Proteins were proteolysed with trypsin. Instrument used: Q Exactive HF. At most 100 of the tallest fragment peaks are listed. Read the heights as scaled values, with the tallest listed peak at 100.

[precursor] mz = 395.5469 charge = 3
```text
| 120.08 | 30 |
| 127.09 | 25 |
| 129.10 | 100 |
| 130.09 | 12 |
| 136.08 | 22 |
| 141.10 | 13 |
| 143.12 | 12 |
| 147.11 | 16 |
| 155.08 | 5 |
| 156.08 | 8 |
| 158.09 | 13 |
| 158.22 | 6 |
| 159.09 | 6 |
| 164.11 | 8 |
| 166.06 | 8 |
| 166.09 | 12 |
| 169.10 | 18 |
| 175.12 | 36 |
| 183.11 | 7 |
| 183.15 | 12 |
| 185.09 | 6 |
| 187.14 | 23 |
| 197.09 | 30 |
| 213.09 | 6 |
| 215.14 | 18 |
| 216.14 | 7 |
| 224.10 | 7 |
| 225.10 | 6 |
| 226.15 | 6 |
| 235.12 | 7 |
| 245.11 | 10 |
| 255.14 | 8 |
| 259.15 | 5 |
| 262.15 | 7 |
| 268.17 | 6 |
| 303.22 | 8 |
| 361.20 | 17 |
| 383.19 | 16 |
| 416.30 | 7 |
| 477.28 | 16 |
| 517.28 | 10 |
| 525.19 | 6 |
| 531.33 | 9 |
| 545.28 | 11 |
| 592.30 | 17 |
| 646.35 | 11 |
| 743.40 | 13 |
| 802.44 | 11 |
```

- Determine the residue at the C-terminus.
  It is arginine (R).

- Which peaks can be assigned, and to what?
  - a2, 141.10
- y1-NH3, 158.09
- b2, 169.10
- y1, 175.12
- y2, 262.15
- b3, 268.17
- b4, 383.19
- y4, 477.28
- y5, 592.30
- y7, 802.44

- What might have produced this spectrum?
  1. PAVDPLDSKSR (confidence 99%)

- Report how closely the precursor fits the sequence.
  The m/z calculates to 395.5472, so the error is -0.7 ppm.

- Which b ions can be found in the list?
  b2, b3 and b4.